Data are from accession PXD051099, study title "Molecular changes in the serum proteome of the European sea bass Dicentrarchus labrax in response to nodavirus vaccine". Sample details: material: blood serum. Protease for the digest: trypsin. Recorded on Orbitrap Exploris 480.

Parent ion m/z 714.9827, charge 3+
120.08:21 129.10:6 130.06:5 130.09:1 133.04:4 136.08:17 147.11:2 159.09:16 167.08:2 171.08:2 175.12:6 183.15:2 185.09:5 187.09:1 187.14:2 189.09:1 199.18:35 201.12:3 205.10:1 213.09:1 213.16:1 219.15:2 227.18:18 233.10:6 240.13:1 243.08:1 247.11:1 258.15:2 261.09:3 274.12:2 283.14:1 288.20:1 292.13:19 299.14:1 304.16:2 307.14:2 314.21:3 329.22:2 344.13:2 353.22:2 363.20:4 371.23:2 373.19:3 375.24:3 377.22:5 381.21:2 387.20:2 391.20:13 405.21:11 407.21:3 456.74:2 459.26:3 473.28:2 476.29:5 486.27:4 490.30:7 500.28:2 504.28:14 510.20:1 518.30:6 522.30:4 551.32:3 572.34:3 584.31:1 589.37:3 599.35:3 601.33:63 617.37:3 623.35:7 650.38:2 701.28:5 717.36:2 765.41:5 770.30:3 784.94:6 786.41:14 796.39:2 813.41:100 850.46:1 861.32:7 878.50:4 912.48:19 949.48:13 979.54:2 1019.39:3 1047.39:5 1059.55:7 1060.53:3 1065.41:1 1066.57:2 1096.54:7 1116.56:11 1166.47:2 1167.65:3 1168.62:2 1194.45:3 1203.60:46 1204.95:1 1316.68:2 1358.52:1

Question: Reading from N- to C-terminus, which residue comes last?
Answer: Arginine, i.e. R.

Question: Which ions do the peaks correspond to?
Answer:
* 120.08 = F immonium
* 133.04 = C(cam) immonium
* 136.08 = Y immonium
* 159.09 = W immonium
* 175.12 = y1
* 288.20 = y2
* 373.19 = a3
* 522.30 = y4
* 623.35 = y5
* 701.28 = b6
* 786.41 = y6
* 861.32 = b7
* 949.48 = y7
* 1047.39 = b8
* 1096.54 = y8

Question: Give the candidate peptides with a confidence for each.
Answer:
- ERDANDC[Carbamidomethyl]WFYYTYAIR (99%)
Looks chimeric with: ILSGFVPDPESLR (2+), giving b2 227.18, b3 314.21, b4 371.23, y3 375.24, b5 518.30, y5 601.33, b6 617.37, y7 813.41, y8 912.48, y9 1059.55, y10 1116.56, y11 1203.60, y12 1316.68